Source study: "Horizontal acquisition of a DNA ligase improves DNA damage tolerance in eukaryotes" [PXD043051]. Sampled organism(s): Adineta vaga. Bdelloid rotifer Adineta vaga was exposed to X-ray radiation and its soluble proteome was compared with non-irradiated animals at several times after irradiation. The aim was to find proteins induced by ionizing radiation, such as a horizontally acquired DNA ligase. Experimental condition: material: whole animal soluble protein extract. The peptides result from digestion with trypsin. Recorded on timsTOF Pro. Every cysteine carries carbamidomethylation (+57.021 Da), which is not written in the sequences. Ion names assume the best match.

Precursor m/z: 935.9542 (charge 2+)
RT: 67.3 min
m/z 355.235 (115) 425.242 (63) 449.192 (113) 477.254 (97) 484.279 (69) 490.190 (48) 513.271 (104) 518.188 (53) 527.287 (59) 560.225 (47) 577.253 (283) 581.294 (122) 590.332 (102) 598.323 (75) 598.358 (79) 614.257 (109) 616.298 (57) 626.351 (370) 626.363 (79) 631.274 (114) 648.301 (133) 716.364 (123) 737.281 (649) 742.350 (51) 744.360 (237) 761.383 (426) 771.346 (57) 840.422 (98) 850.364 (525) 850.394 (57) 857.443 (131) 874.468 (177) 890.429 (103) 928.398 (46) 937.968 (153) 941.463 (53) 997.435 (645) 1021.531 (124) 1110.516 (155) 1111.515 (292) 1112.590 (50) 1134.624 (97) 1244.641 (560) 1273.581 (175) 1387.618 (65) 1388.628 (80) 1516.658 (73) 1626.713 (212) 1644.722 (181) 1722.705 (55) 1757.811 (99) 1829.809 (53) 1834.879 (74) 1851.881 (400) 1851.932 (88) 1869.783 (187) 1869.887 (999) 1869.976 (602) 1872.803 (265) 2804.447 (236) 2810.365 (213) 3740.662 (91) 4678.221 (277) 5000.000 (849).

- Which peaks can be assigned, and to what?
  y3+ +CNR (449.192) | y4+ +Q (577.253) | y5+ +C (737.281) | y6+ +L (850.364) | y7+ +F (997.435) | y8+ +L (1110.516) | y9+ +Y (1273.581) | y10+ +N (1387.618) | y11+ +E (1516.658) | y12+ +Q (1644.722) | y13+ +L (1757.811) | b3+ +LLQ (355.235) | b4+ +E (484.279) | b5+ +N (598.323) | b6+ +Y (761.383) | b7+ +L (874.468) | b8+ +F (1021.531) | b9+ +L (1134.624) | y4-NH3+ (560.225) | y12-H2O+ (1626.713) | b5-NH3+ (581.294) | b6-NH3+ (744.360) | b7-NH3+ (857.443) | y10+ M+1 (1388.628)

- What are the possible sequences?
  LLQENYLFLCQCNR
Assignment confidence: very strong, 99%
Also possible: nothing close

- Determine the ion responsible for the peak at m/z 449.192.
  That peak, m/z 449.192, is y3+: the last 3 residues (CNR), charge 1+.

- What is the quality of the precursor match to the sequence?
  The calculated m/z equals 935.9506; accordingly, the error equals +3.9 ppm.